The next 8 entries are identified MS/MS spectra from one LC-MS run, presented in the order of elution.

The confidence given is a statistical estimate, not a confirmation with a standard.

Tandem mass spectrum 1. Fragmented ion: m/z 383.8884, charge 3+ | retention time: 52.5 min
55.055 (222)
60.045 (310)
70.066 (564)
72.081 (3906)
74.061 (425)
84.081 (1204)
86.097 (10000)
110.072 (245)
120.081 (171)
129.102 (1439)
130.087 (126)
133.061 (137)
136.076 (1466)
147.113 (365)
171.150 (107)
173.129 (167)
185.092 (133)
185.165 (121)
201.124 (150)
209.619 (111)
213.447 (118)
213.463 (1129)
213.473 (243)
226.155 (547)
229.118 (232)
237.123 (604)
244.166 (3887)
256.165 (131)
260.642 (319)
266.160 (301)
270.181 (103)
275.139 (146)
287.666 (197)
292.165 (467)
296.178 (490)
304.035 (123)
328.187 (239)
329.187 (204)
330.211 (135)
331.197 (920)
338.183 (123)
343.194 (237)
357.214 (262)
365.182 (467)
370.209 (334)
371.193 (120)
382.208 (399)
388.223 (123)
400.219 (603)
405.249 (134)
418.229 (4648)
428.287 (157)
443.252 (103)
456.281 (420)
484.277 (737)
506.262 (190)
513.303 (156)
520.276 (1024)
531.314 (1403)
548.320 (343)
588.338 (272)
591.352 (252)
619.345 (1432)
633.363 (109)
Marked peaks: 147.113 -> y1 +K; 74.061 -> y1²⁺; 244.166 -> y2 +P; 331.197 -> y3 +S; 418.229 -> y4 +S; 209.619 -> y4²⁺; 531.314 -> y5 +L; 266.160 -> y5²⁺; 292.165 -> b2 +YK; 405.249 -> b3 +I; 520.276 -> b4 +D; 260.642 -> b4²⁺; 619.345 -> b5 +V; 129.102 -> y1-H2O; 130.087 -> y1-NH3; 226.155 -> y2-H2O; 400.219 -> y4-H2O; 513.303 -> y5-H2O; 275.139 -> b2-NH3; 388.223 -> b3-NH3; 591.352 -> a5; 173.129 -> LS-CO internal; 185.092 -> SP internal; 201.124 -> LS internal; 229.118 -> ID internal; 328.187 -> IDV internal; 357.214 -> KID internal; 456.281 -> KIDV internal; 60.045 -> imm. S; 70.066 -> imm. P; 72.081 -> imm. V; 84.081 -> imm. K-NH3; 86.097 -> imm. L/I; 136.076 -> imm. Y
Shortlist:
- YKIDVLSSPK (prob. 99%)
Modifications: none; Matched intensity: 82%; Observed mass: 1148.643 Da

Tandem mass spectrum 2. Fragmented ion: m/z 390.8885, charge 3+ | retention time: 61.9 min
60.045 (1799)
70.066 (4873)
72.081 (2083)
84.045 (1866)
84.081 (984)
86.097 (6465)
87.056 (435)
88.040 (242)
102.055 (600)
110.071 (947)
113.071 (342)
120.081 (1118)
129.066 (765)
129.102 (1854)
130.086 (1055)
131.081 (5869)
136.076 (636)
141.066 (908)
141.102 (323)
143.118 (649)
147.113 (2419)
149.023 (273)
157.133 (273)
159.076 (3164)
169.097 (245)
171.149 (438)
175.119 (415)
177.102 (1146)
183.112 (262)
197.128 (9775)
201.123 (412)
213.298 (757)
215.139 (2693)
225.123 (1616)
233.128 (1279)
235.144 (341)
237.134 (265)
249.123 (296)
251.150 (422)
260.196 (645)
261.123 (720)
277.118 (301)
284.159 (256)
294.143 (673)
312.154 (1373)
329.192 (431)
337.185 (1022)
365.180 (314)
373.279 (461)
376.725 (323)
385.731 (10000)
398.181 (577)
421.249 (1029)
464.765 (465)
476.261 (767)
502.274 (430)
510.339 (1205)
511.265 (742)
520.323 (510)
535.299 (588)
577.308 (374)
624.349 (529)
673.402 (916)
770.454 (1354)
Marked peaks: 147.113 -> y1 +K; 260.196 -> y2 +L; 373.279 -> y3 +L; 510.339 -> y4 +H; 673.402 -> y5 +Y; 770.454 -> y6 +P; 385.731 -> y6²⁺; 421.249 -> y7²⁺ +A; 464.765 -> y8²⁺ +S; 129.102 -> y1-H2O; 130.086 -> y1-NH3; 225.123 -> b2-H2O; 312.154 -> b3-H2O; 102.055 -> a1; 215.139 -> a2; 131.081 -> SA-CO internal; 141.066 -> SA-H2O internal; 141.102 -> AP-CO internal; 159.076 -> SA internal; 169.097 -> AP internal; 183.112 -> LS-H2O internal; 201.123 -> LS internal; 233.128 -> PY-CO internal; 251.150 -> HL internal; 261.123 -> PY internal; 398.181 -> PYH internal; 511.265 -> PYHL internal; 624.349 -> PYHLL internal; 60.045 -> imm. S; 70.066 -> imm. P; 84.045 -> imm. E-H2O; 84.081 -> imm. K-NH3; 86.097 -> imm. L/I; 110.071 -> imm. H; 136.076 -> imm. Y
Shortlist:
- ELSAPYHLLK (prob. 99%)
Modifications: none; Matched intensity: 70%; Observed mass: 1169.644 Da

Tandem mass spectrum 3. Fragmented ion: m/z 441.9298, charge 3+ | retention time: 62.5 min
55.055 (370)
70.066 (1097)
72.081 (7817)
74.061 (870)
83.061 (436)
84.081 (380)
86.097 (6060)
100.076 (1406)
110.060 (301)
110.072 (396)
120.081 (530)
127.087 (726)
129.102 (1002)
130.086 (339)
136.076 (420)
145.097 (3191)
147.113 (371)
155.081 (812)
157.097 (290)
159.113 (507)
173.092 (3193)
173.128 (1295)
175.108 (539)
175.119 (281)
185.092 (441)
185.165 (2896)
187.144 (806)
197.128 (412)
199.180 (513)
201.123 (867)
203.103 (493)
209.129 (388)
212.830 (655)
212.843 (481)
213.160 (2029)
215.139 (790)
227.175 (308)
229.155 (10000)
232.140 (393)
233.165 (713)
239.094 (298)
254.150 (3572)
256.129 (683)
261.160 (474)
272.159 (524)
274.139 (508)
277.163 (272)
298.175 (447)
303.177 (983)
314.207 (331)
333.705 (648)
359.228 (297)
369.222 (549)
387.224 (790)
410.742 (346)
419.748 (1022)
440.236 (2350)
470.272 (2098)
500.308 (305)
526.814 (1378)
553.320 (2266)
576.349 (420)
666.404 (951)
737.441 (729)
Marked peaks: 175.119 -> y1 +R; 232.140 -> y2 +G; 303.177 -> y3 +A; 440.236 -> y4 +H; 553.320 -> y5 +I; 277.163 -> y5²⁺; 666.404 -> y6 +I; 333.705 -> y6²⁺; 737.441 -> y7 +A; 369.222 -> y7²⁺; 419.748 -> y8²⁺ +T; 470.272 -> y9²⁺ +T; 526.814 -> y10²⁺ +L; 576.349 -> y11²⁺ +V; 173.092 -> b2 +AT; 272.159 -> b3 +V; 410.742 -> y8-H2O²⁺; 155.081 -> b2-H2O; 254.150 -> b3-H2O; 145.097 -> a2; 173.128 -> TV-CO internal; 175.108 -> TT-CO internal; 185.092 -> TT-H2O internal; 185.165 -> VL-CO internal; 187.144 -> LT-CO internal; 197.128 -> LT-H2O internal; 199.180 -> II-CO internal; 201.123 -> TV internal; 203.103 -> TT internal; 213.160 -> VL internal; 215.139 -> LT internal; 227.175 -> II internal; 256.129 -> TTA-H2O internal; 274.139 -> TTA internal; 314.207 -> TVL internal; 387.224 -> LTTA internal; 72.081 -> imm. V; 74.061 -> imm. T; 86.097 -> imm. L/I; 110.072 -> imm. H
Shortlist:
- ATVLTTAIIHAGR (prob. 99%)
Modifications: none; Matched intensity: 71%; Observed mass: 1322.768 Da

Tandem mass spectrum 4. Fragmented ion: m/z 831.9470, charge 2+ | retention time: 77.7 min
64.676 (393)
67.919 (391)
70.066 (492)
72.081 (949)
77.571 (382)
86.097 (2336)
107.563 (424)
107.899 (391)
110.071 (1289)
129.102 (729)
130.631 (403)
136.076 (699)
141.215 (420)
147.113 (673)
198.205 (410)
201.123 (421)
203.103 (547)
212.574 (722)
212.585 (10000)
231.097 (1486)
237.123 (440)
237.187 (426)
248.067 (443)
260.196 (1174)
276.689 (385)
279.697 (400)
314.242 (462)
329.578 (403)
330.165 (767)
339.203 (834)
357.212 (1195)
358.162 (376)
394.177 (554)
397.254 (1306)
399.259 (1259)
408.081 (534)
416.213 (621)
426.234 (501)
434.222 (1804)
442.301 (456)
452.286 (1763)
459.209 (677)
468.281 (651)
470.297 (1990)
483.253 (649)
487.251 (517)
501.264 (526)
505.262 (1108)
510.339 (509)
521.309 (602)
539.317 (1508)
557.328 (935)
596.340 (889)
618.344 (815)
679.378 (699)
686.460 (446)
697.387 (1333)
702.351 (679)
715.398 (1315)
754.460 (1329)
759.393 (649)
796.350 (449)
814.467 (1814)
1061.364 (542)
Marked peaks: 147.113 -> y1 +K; 260.196 -> y2 +L; 397.254 -> y3 +H; 510.339 -> y4 +L; 754.460 -> y6 +PF; 231.097 -> b2 +TE; 330.165 -> b3 +V; 459.209 -> b4 +E; 796.350 -> b7 +EAH; 702.351 -> b12²⁺; 129.102 -> y1-H2O; 203.103 -> a2; 358.162 -> EVE internal; 70.066 -> imm. P; 72.081 -> imm. V; 86.097 -> imm. L/I; 110.071 -> imm. H
Shortlist:
- TEVEEAHLPFLHLK (prob. 99%)
Modifications: none; Matched intensity: 26%; Observed mass: 1661.879 Da

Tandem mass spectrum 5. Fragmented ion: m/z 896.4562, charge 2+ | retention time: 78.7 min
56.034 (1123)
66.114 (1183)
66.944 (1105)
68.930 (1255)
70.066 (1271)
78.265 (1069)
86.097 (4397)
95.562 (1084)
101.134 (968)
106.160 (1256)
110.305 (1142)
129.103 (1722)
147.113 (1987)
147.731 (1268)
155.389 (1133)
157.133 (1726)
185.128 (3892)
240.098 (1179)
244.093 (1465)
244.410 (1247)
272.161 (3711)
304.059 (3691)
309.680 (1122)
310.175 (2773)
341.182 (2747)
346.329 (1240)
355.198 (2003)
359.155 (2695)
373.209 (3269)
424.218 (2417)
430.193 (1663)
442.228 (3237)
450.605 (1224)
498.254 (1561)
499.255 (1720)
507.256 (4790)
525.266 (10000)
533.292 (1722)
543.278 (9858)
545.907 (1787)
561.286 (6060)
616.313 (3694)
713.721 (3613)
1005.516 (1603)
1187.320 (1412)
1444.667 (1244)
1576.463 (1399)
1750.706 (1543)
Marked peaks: 147.113 -> y1 +K; 310.175 -> y2 +Y; 616.313 -> y11²⁺; 185.128 -> b2 +LA; 272.161 -> b3 +S; 561.286 -> b6 +STT; 129.103 -> y1-H2O; 341.182 -> b4-H2O; 442.228 -> b5-H2O; 543.278 -> b6-H2O; 157.133 -> a2; 533.292 -> a6; 70.066 -> imm. P; 86.097 -> imm. L/I
Shortlist:
- LASSTTPPDEIEGALYK (prob. 90%)
Modifications: none; Matched intensity: 42%; Observed mass: 1790.898 Da

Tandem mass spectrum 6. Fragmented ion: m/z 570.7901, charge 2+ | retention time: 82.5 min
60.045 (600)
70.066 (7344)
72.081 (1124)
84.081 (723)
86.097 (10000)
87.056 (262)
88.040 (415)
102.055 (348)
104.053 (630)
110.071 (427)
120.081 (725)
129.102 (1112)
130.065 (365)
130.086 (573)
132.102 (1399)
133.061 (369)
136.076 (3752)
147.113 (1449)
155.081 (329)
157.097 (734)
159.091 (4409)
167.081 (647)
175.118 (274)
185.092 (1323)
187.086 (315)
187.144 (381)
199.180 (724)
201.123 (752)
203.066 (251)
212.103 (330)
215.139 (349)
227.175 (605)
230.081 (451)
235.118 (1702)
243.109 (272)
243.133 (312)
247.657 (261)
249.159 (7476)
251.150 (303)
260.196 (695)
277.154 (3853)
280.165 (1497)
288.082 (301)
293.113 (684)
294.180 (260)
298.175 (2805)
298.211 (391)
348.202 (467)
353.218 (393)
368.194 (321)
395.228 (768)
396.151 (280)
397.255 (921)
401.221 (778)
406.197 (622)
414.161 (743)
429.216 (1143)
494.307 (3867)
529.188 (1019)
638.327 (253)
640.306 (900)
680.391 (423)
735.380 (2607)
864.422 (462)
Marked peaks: 147.113 -> y1 +K; 294.180 -> y2 +F; 395.228 -> y3 +T; 638.327 -> y5 +GW; 735.380 -> y6 +P; 368.194 -> y6²⁺; 864.422 -> y7 +E; 277.154 -> b2 +LY; 406.197 -> b3 +E; 129.102 -> y1-H2O; 130.086 -> y1-NH3; 249.159 -> a2; 155.081 -> PG internal; 293.113 -> YE internal; 70.066 -> imm. P; 84.081 -> imm. K-NH3; 86.097 -> imm. L/I; 102.055 -> imm. E; 120.081 -> imm. F; 136.076 -> imm. Y; 159.091 -> imm. W
Shortlist:
- LYEPGWTFK (prob. 99%)
Modifications: none; Matched intensity: 60%; Observed mass: 1139.566 Da

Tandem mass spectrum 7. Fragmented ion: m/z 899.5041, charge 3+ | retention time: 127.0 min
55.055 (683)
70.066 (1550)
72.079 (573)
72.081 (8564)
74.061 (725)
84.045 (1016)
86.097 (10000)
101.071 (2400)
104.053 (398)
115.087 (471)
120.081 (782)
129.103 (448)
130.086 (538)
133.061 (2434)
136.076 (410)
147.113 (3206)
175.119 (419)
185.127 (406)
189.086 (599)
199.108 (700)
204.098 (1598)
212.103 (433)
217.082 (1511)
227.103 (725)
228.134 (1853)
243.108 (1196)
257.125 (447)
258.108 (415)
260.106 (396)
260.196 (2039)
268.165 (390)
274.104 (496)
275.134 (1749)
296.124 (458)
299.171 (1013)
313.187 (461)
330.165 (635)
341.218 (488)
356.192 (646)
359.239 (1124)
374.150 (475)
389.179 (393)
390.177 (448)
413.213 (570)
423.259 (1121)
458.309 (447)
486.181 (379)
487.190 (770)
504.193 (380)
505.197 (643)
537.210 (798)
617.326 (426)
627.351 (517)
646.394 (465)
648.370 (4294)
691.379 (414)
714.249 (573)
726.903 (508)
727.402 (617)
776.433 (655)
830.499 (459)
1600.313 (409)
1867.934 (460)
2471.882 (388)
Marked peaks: 147.113 -> y1 +K; 74.061 -> y1²⁺; 260.196 -> y2 +L; 423.259 -> y3 +Y; 648.370 -> y5 +PQ; 776.433 -> y6 +Q; 243.108 -> b2 +QN; 390.177 -> b3 +F; 505.197 -> b4 +D; 627.351 -> b11²⁺; 691.379 -> b12²⁺ +Q; 726.903 -> b13²⁺ +A; 129.103 -> y1-H2O; 130.086 -> y1-NH3; 487.190 -> b4-H2O; 101.071 -> a1; 185.127 -> AL internal; 228.134 -> VQ internal; 257.125 -> QQ internal; 268.165 -> PGL internal; 299.171 -> VQA internal; 313.187 -> QAL internal; 341.218 -> IVQ internal; 356.192 -> NLQ internal; 389.179 -> PQY internal; 70.066 -> imm. P; 72.081 -> imm. V; 84.045 -> imm. Q-NH3; 86.097 -> imm. L/I; 120.081 -> imm. F; 136.076 -> imm. Y; 727.402 -> b13²⁺ isotope
Shortlist:
- QNFDLRPGLIVQALNLQQPQYLK (prob. 99%)
Modifications: none; Matched intensity: 69%; Observed mass: 2695.490 Da
Likely co-fragmented peptide: SGETESTYIADLAVALR, charge 2, m/z 898.46; its peaks: 175.119 -> y1; 274.104 -> b3; 359.239 -> y3; 458.309 -> y4; 504.193 -> b5

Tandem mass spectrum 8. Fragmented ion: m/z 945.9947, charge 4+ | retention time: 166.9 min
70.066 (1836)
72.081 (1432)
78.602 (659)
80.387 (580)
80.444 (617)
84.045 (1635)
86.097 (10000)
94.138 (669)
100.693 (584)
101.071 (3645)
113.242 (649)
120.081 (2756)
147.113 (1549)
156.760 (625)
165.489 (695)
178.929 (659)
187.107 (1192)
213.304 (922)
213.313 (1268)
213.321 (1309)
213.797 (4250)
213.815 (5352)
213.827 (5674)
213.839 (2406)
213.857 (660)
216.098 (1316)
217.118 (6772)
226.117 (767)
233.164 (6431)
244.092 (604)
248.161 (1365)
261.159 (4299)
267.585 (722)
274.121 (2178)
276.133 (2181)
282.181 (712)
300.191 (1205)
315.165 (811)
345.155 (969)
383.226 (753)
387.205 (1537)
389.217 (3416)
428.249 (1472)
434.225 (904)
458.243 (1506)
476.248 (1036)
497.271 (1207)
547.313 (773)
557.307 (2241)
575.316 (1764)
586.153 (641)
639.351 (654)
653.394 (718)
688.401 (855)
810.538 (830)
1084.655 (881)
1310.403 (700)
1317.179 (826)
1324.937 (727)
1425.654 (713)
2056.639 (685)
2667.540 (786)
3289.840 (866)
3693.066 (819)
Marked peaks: 147.113 -> y1 +K; 248.161 -> y2 +T; 434.225 -> y4 +AD; 547.313 -> y5 +L; 261.159 -> b2 +LF; 389.217 -> b3 +Q; 476.248 -> b4 +S; 575.316 -> b5 +V; 688.401 -> b6 +I; 458.243 -> b4-H2O; 557.307 -> b5-H2O; 233.164 -> a2; 282.181 -> SVI-H2O internal; 300.191 -> SVI internal; 315.165 -> QSV internal; 428.249 -> QSVI internal; 70.066 -> imm. P; 72.081 -> imm. V; 84.045 -> imm. E-H2O; 86.097 -> imm. L/I; 101.071 -> imm. Q; 120.081 -> imm. F
Shortlist:
- LFQSVIPSITSVDAVHLHFVNPTSDEAESLLADTK (prob. 90%)
Modifications: none; Matched intensity: 47%; Observed mass: 3779.950 Da

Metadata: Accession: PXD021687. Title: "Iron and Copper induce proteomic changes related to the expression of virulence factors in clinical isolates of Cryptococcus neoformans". This one is from Cryptococcus neoformans VNI. Sample conditions: strain: clinical isolate 2807 (VNI); material: cytoplasmic protein extract of yeast cells; medium: minimal medium. Protease for the digest: trypsin. Data were collected on Q Exactive HF.